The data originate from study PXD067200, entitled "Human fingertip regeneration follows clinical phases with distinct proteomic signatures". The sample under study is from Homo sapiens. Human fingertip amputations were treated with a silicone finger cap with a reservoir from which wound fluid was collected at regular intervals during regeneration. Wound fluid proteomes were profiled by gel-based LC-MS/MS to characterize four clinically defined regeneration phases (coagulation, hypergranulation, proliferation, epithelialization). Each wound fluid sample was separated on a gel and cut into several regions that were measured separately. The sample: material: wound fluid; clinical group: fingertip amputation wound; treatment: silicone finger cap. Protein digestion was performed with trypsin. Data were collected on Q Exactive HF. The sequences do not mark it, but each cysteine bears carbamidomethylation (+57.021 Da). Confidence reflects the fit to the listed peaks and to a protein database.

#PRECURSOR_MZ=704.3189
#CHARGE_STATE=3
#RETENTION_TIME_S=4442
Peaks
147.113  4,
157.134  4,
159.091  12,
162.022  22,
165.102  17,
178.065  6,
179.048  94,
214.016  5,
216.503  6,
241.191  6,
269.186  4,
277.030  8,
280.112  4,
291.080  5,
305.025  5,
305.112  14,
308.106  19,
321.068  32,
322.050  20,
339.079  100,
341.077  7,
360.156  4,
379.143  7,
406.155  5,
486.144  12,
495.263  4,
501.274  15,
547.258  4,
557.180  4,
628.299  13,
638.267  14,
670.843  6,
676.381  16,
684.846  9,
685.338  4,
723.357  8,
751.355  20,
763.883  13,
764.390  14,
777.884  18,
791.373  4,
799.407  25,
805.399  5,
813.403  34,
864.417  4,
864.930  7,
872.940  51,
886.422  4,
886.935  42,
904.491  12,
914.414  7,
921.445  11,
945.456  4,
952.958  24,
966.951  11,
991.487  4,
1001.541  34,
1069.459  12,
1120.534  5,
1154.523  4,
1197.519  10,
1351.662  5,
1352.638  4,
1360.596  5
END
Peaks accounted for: 339.079 [y2], 179.048 [y1], 886.935 [b14++], 813.403 [b13++], 321.068 [y2-H2O], 751.355 [b6], 308.106 [FC internal], 777.884 [b12++], 638.267 [b5], 628.299 [b10++], 486.144 [y3], 1069.459 [y8], 159.091 [W immonium], 966.951 [b15++], 1197.519 [y9], 684.846 [b11++], 723.357 [a6], 914.414 [b7], 379.143 [AFC internal], 1360.596 [y10], 1351.662 [b11-NH3], 280.112 [FC-CO internal], 557.180 [y4], 886.422 [a7]
Sequence: RYGTCIYQGRLWAFCC
Match probability: 99%
Mods: only the fixed ones
Chemical formula: C93H135N27O24S3
Error: +0.6 ppm
Matched intensity: 54%
Cleavages seen: 10 of 15
Order taken from the database: R1-C5, G9-R10